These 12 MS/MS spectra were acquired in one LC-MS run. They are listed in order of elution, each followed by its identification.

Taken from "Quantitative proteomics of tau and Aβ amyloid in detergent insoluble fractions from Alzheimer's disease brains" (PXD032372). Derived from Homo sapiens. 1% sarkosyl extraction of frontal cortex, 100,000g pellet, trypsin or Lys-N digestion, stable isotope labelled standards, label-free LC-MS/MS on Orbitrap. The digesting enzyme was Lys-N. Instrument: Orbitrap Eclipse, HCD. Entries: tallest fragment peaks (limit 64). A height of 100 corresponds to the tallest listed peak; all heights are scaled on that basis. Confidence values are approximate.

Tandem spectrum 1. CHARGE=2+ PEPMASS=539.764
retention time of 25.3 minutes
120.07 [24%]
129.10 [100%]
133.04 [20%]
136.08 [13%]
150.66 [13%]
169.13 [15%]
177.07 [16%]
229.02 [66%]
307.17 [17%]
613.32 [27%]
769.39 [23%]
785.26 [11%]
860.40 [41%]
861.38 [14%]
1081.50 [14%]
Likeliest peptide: KQQLDSC(+57.02)VT
Posterior probability: 90%
Matched intensity: 31%; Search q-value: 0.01; Neutral mass: 1077.513 Da
Marked peaks: b7 860.40; b5 613.32; y1 120.07; Imm-C(cam) 133.04; b5++ 307.17

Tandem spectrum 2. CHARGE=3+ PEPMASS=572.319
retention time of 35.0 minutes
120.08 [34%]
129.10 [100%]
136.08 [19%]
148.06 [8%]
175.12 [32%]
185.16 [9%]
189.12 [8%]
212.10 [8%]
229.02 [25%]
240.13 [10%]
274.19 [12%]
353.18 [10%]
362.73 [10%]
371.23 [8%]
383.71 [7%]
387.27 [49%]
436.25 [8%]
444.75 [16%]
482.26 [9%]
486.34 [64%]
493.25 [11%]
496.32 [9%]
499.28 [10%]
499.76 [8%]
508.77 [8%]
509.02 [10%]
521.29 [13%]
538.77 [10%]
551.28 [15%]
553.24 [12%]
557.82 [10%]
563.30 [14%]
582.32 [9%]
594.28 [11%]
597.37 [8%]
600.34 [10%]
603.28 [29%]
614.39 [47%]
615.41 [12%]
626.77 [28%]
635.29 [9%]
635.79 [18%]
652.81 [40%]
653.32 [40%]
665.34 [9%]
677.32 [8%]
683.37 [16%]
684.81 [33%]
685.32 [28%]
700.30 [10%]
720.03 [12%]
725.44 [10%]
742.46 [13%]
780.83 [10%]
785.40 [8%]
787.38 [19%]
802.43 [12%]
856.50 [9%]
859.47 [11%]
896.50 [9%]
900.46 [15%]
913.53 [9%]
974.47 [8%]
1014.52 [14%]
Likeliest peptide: KEIQTTTGNQQVLVR
Posterior probability: 99%
Matched intensity: 34%; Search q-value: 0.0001; Neutral mass: 1713.935 Da
Marked peaks: y4 486.34; y3 387.27; y5 614.39; y1 175.12; b6-H2O 683.37; b10++ 551.28; y6 742.46; y2 274.19; b7 802.43; b4 499.28; y6-NH3 725.44; b2-H2O 240.13; b5 600.34; b4-NH3 482.26; y8 913.53; y8-NH3 896.50; y7 856.50; b5-H2O 582.32; b7-NH3 785.40; y5-NH3 597.37; b3 371.23

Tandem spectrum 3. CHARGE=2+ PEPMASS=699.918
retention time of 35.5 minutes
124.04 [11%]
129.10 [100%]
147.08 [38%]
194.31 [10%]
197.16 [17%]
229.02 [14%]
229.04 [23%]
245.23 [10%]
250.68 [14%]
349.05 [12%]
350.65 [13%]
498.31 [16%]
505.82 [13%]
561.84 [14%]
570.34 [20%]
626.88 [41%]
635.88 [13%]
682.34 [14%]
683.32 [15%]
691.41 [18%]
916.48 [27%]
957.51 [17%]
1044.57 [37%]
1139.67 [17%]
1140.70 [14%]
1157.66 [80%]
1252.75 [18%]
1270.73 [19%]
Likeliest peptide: KIIKERELELQ
Posterior probability: 99%
Matched intensity: 54%; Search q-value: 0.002; Neutral mass: 1397.821 Da
Marked peaks: y9 1157.66; b10++ 626.88; y1 147.08; y8 1044.57; y7 916.48; b9++ 570.34; y10 1270.73; prec-NH3++ 691.41; b10 1252.75; b9 1139.67; b9-NH3++ 561.84; y10++ 635.88; b8++ 505.82

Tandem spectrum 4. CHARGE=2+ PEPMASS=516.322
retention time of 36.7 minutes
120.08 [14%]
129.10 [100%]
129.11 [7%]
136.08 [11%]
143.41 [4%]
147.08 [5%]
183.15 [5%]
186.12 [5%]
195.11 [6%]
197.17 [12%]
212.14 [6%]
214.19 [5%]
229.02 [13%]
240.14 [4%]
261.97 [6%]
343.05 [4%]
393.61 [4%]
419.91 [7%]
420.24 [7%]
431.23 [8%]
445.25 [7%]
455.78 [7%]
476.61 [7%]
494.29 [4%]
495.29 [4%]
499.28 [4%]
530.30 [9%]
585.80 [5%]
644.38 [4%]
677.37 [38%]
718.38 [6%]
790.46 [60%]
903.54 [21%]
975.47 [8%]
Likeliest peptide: KIIFVGRAQ
Posterior probability: 99%
Matched intensity: 40%; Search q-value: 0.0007; Neutral mass: 1030.629 Da
Marked peaks: y7 790.46; y6 677.37; y8 903.54; Imm-F 120.08; y5 530.30; y4 431.23; Imm-R 129.11; a2 214.19; y1 147.08

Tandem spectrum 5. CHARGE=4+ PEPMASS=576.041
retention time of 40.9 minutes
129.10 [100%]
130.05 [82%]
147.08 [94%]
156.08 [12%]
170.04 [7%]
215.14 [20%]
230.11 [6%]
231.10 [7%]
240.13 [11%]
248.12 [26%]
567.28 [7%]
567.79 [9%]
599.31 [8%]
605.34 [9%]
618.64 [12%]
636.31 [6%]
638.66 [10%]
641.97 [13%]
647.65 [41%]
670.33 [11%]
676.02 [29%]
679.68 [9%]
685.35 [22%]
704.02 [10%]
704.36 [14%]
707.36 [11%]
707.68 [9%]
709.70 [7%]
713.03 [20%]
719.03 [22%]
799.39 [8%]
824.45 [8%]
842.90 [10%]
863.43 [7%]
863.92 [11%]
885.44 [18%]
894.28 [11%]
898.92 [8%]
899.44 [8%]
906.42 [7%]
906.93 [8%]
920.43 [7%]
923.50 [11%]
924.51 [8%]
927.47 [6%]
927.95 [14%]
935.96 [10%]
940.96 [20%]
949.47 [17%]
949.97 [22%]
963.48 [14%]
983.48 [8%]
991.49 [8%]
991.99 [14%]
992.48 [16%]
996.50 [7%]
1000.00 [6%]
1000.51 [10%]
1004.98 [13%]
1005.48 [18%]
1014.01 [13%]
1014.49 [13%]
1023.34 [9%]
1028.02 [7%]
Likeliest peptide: KQEIDNARELQEQRDSLTQ
Posterior probability: 90%
Matched intensity: 39%; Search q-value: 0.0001; Neutral mass: 2300.135 Da
Marked peaks: y1 147.08; y1-NH3 130.05; b16+++ 647.65; y2 248.12; b17+++ 685.35; b18+++ 719.03; y16-NH3++ 949.97; internal-LT 215.14; y16-H2O++ 949.47; b15+++ 618.64; b2-NH3 240.13; b7 799.39; b10++ 599.31; y2-NH3 231.10; y2-H2O 230.11

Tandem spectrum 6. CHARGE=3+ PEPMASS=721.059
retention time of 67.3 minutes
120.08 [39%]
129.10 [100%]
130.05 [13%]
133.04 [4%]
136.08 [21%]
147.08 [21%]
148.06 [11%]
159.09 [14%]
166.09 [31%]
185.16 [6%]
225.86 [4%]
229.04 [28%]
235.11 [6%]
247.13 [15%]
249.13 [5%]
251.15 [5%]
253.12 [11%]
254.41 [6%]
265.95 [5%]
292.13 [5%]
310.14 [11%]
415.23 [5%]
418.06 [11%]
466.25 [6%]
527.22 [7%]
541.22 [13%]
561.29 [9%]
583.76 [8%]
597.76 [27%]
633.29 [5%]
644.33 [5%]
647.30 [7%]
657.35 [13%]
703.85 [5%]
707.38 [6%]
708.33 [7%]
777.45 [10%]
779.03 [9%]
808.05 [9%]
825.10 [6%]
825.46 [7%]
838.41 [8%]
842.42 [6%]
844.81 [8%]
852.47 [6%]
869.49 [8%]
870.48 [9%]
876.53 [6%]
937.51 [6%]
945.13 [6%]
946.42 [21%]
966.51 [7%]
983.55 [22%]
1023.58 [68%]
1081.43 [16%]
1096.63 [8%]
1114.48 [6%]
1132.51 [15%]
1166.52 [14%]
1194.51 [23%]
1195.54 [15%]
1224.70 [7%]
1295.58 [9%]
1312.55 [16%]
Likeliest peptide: KALVQNDTLLQVKGTGANGSF
Posterior probability: 90%
Matched intensity: 21%; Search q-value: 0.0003; Neutral mass: 2160.155 Da
Marked peaks: Imm-F 120.08; y1 166.09; b9 983.55; y2 253.12; y3 310.14; b8 870.48; b17++ 869.49; b10 1096.63; y9 838.41; b9-NH3 966.51; b11 1224.70; b16-NH3++ 825.46; y2-H2O 235.11; y3-H2O 292.13

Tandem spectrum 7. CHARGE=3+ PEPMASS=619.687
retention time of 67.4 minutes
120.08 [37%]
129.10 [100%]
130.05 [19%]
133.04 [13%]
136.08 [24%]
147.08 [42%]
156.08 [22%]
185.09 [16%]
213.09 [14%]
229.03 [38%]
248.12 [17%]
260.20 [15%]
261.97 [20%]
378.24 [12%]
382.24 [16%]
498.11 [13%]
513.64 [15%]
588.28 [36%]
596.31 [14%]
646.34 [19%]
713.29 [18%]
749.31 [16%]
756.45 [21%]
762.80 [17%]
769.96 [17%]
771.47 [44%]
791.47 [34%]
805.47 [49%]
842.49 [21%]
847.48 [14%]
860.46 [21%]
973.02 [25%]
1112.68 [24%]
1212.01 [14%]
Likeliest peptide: KLRHLDFLRYPVATQ
Posterior probability: 90%
Matched intensity: 30%; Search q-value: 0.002; Neutral mass: 1856.039 Da
Marked peaks: b13++ 805.47; y1 147.08; Imm-F 120.08; Imm-Y 136.08; y1-NH3 130.05; y2 248.12; b12++ 769.96; b6++ 382.24; b14-NH3++ 847.48; y10-H2O++ 596.31

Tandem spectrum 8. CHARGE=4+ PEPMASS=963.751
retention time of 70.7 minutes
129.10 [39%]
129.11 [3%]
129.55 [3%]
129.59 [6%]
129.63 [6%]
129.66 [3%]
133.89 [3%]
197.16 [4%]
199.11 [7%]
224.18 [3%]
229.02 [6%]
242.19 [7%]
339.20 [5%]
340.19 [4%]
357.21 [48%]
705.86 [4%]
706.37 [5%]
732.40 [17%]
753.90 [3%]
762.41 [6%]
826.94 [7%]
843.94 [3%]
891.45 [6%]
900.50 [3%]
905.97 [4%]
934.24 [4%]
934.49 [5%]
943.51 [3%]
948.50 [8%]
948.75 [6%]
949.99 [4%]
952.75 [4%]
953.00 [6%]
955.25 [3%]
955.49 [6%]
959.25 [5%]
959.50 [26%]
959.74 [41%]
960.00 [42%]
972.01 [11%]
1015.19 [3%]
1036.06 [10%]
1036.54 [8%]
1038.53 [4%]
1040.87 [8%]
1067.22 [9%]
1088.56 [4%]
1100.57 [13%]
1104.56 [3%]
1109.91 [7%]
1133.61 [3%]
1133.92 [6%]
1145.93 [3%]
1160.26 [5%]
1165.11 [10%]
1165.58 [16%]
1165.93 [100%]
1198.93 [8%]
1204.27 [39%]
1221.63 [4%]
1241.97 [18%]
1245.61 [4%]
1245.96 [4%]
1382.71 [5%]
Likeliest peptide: KLDPAQSASRENLLEEQGSIALRQEQIDNQTRIT
Posterior probability: 90%
Matched intensity: 75%; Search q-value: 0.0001; Neutral mass: 3850.975 Da
Marked peaks: y31+++ 1165.93; b3 357.21; prec-NH3++++ M+2 960.00; prec-NH3++++ M+1 959.74; y32+++ 1204.27; prec-NH3++++ 959.50; y33+++ 1241.97; y6 732.40; b11-H2O 1165.58; y19++ 1100.57; y17++ 972.01; y18++ 1036.06; y20++ 1165.11; y28+++ 1067.22; b10-H2O 1036.54; b28+++ 1040.87; b2 242.19; y29+++ 1109.91; b15++ 826.94; b17++ 955.49; b14++ 762.41; b16++ 891.45; b3-H2O 339.20; y16-H2O++ 934.49; b25++ 1382.71; b13++ M+1 706.37; prec-H2O++++ 959.25; y21++ 1221.63; y9 1088.56; b3-NH3 340.19; b13++ 705.86; b2-H2O 224.18; y16++ 943.51; b14-NH3++ 753.90; Imm-R 129.11

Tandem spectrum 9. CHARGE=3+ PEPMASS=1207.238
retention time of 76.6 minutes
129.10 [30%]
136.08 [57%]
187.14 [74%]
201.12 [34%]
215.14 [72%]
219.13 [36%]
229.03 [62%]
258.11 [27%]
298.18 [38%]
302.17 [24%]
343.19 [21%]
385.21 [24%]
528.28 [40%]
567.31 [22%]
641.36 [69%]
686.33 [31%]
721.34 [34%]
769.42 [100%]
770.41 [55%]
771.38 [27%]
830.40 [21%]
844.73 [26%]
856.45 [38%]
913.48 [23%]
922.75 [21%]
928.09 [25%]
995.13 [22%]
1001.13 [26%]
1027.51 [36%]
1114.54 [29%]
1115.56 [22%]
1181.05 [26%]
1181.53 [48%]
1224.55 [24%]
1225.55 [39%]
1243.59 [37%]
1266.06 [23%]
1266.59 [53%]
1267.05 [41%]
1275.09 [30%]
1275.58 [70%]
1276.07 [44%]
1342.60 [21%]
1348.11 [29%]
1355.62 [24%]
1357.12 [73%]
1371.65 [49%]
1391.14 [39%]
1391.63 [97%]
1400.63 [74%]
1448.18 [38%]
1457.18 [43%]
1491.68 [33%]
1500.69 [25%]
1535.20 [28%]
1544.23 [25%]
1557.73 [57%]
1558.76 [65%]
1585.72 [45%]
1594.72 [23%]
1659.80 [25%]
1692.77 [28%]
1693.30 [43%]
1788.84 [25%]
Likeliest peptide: KVDNALQSGNSQESVTEQDSKDSTYSLSSTLTLS
Posterior probability: 90%
Matched intensity: 57%; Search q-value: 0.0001; Neutral mass: 3618.692 Da
Marked peaks: b7 769.42; b26-NH3++ 1391.63; internal-TL-CO 187.14; internal-TL 215.14; b24++ M+1 1275.58; b6 641.36; Imm-Y 136.08; b15 1557.73; b24-NH3++ 1266.59; b13 1371.65; b30-NH3++ 1585.72; b5 528.28; b26-H2O++ 1391.14; b8 856.45; b27-NH3++ 1448.18; y2 219.13; b10 1027.51; y2-H2O 201.12; b14-NH3++ 721.34; b28-NH3++ 1491.68; b13++ 686.33; b24++ 1275.09; b11 1114.54; b25-NH3++ 1348.11; b32-NH3++ 1692.77; b29-NH3++ 1535.20; internal-QE 258.11; b22++ 1181.05; b23++ 1224.55; b7++ 385.21; y3-H2O 302.17; b9 913.48; b24-H2O++ 1266.06; b3 343.19

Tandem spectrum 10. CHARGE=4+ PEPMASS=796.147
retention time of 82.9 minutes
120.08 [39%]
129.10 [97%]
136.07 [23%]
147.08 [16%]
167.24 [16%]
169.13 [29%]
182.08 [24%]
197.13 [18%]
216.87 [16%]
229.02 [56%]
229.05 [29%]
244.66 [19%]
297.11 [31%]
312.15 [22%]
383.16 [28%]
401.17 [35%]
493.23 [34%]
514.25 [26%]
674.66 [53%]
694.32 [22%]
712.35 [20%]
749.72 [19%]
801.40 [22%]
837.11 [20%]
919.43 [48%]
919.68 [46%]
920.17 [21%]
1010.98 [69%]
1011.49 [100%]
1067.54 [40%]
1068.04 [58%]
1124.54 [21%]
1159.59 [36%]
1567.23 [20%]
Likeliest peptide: KVTQREHSSEHVTESVADLLALEEPVDY
Posterior probability: 90%
Matched intensity: 39%; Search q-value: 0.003; Neutral mass: 3180.559 Da
Marked peaks: b18++ M+1 1011.49; b18++ 1010.98; b19++ M+1 1068.04; b19++ 1067.54; b21++ 1159.59; y4 493.23; y2 297.11; y1 182.08; Imm-Y 136.07; internal-PVD 312.15; b20+++ 749.72

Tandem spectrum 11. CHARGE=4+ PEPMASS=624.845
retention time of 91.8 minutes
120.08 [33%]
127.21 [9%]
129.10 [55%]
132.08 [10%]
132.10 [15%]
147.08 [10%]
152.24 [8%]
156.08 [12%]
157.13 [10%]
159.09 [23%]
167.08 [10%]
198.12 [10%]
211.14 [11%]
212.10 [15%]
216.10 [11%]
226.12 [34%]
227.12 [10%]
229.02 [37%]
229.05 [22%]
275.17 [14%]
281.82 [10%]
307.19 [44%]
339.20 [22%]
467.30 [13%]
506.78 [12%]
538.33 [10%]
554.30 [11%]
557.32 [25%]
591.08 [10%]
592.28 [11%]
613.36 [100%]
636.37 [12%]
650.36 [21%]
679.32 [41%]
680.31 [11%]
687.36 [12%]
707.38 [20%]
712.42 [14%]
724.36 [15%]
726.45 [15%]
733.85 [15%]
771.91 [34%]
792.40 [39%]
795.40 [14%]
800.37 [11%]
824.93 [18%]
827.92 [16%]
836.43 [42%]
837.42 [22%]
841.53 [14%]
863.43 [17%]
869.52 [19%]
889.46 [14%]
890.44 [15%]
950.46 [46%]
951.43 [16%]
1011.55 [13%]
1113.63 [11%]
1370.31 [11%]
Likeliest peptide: KDTIARALPFWNEEIVPQIKAG
Posterior probability: 90%
Matched intensity: 45%; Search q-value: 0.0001; Neutral mass: 2495.351 Da
Marked peaks: y6 613.36; y6++ 307.19; b14++ 836.43; b13++ 771.91; b2-H2O 226.12; Imm-F 120.08; b10++ 557.32; Imm-W 159.09; internal-PQI 339.20; b11++ 650.36; b12++ 707.38; b8 869.52; b14-NH3++ 827.92; y7 712.42; y3 275.17; internal-PQIK 467.30; y18-NH3++ 1011.55; internal-LP 211.14; b10 1113.63; y2 147.08; internal-PQIKA 538.33

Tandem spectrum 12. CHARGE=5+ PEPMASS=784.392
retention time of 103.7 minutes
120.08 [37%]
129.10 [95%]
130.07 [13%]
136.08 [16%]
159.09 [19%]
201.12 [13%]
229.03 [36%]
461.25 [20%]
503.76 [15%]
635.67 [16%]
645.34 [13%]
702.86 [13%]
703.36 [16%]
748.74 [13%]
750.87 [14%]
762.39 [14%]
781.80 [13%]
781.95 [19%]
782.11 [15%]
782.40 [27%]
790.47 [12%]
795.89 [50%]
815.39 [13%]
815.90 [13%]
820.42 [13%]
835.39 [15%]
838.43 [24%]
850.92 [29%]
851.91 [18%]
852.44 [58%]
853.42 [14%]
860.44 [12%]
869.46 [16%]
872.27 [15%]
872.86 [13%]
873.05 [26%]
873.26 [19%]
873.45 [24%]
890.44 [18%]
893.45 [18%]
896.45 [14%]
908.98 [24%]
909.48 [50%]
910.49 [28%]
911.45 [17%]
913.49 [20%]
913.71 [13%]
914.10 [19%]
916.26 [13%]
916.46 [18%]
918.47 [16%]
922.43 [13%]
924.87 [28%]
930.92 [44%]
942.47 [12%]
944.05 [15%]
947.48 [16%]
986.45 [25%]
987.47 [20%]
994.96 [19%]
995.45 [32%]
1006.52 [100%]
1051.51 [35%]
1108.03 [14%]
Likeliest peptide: KYDADLENKLVDWIILQC(+57.02)AEDIEHPPPGRAHFQ
Posterior probability: 90%
Matched intensity: 45%; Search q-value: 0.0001; Neutral mass: 3916.924 Da
Marked peaks: y9 1006.52; b14++ 852.44; b13++ 795.89; y8 909.48; y16++ 930.92; Imm-F 120.08; y18++ 1051.51; y17++ M+1 995.45; y15++ 850.92; y17-NH3++ 986.45; b15++ 908.98; y17++ 994.96; Imm-W 159.09; Imm-Y 136.08; b12++ M+1 703.36; y9++ 503.76; b7 835.39; y13++ 750.87; y19++ 1108.03; b12++ 702.86; y16-NH3++ 922.43; b11++ 645.34; y14++ 815.39